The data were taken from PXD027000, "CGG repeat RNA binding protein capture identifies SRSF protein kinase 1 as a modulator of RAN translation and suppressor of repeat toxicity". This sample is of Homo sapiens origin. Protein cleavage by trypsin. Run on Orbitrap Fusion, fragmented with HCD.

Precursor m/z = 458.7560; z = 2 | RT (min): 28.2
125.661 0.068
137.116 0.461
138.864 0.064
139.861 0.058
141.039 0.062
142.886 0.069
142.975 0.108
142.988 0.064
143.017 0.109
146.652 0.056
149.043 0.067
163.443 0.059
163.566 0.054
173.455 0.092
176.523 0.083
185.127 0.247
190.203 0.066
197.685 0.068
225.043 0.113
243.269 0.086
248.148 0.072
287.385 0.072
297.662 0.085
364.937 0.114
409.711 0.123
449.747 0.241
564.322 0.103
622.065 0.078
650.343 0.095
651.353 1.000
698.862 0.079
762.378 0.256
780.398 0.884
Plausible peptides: {"K(+8)ESQK(+8)DR(+10)": "99%"}
Modified residues: a heavy SILAC label on K1, a heavy SILAC label on K5 and a heavy SILAC label on R7; Chemical formula: C17[13C]18H63N5[15N]8O14; Share of listed intensity explained: 53%; Source protein: SERPINE1 mRNA-binding protein 1 (SERBP1, Q8NC51); Residues: 72-78; Residues whose order the peaks leave open: Q4-D6
What each peak is: 651.353 (y5), 780.398 (y6), 762.378 (y6-18), 185.127 (y1), 449.747 (prec-18^2+), 564.322 (y4), 248.148 (b2-18)